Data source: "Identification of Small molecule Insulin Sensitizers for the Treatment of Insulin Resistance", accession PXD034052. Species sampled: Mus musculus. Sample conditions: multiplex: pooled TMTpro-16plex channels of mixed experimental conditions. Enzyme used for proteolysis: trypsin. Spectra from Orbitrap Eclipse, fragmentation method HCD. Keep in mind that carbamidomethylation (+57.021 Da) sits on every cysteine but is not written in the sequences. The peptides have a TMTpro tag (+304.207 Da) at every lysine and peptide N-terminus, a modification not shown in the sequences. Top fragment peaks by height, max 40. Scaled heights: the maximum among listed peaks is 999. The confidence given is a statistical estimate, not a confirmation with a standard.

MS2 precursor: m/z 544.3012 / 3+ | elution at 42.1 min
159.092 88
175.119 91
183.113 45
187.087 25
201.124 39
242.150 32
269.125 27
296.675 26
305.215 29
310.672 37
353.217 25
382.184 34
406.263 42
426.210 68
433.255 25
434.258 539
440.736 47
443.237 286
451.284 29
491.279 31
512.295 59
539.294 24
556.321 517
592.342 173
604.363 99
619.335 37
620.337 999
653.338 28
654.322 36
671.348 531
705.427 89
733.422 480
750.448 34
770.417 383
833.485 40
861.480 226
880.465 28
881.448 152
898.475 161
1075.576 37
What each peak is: 175.119 y1 | 443.237 y4 | 556.321 y5 | 671.348 y6 | 770.417 y7 | 898.475 y8 | 434.258 b1 | 620.337 b2 | 733.422 b3 | 861.480 b4 | 1075.576 b6 | 426.210 y4-NH3 | 539.294 y5-NH3 | 653.338 y6-H2O | 654.322 y6-NH3 | 880.465 y8-H2O | 881.448 y8-NH3 | 440.736 y8-H2O++ | 406.263 a1 | 592.342 a2 | 705.427 a3 | 833.485 a4 | 242.150 int LQ | 269.125 int GT[-18.0106]Q | 159.092 imm W | 305.215 cleaved tag
Best match: EWLQVDLGT[-18.0106]QR
Estimated confidence: 0.85
Also possible: other [0.15]
Calculated monoisotopic mass: 1629.8799 Da | Bonds covered: 8 of 10 | Source protein: Lactadherin (Mfge8, P21956) | Protein positions: 365-375